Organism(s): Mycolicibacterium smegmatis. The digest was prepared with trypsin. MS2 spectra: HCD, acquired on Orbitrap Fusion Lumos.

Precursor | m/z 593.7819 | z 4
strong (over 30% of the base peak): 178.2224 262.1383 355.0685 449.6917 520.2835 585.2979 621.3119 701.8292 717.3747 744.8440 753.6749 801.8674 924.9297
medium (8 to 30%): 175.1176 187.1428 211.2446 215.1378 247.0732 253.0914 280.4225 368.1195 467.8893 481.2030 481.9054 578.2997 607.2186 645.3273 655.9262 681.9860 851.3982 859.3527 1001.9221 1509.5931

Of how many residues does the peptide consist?
21 residues in total.

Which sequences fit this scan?
1. LTDGHFVNSC(+57.02)SDALNRPTPDR - 0.99

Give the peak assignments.
175.1176 [y1+], 187.1428 [a2+], 215.1378 [b2+], 467.8893 [y12+++], 520.2835 [y9++], 585.2979 [y5+], 621.3119 [y11++], 744.8440 [y13++], 753.6749 [y20+++], 801.8674 [y14++], 851.3982 [y15++], 924.9297 [y16++]

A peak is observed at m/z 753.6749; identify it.
The peak at m/z 753.6749 belongs to y20+++, i.e. the last 20 residues (TDGHFVNSCSDALNRPTPDR), charge 3+.

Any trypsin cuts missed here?
Count: 0.